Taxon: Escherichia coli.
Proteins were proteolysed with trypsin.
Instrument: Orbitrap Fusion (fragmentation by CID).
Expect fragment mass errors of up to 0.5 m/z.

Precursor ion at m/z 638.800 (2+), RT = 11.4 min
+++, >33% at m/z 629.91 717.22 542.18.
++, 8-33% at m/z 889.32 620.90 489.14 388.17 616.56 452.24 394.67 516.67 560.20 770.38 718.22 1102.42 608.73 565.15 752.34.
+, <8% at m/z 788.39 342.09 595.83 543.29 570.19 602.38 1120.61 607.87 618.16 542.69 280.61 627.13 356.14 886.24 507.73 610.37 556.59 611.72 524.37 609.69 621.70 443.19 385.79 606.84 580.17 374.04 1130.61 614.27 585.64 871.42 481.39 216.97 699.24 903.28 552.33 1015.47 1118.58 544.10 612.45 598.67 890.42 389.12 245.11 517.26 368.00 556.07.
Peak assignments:
* 245.11 = b2
* 280.61 = y5++
* 356.14 = b3-H2O
* 374.04 = b3
* 388.17 = y3
* 389.12 = y3 isotope
* 394.67 = y7++
* 452.24 = y8++
* 489.14 = b4
* 516.67 = y9++
* 542.18 = y5-H2O
* 560.20 = y5
* 565.15 = y10++
* 602.38 = b5
* 629.91 = parent-H2O++
* 699.24 = b6-H2O
* 717.22 = b6
* 718.22 = b6 isotope
* 770.38 = y7-H2O
* 788.39 = y7
* 889.32 = b8
* 890.42 = b8 isotope
* 903.28 = y8
* 1015.47 = y9-NH3
* 1102.42 = b10
ID: FPEDLDGDGRR (confidence 99%)
PTMs: none | Backbone bonds with an ion: 8 of 10 | Protein's organism: Escherichia coli | Measured neutral mass: 1275.585 Da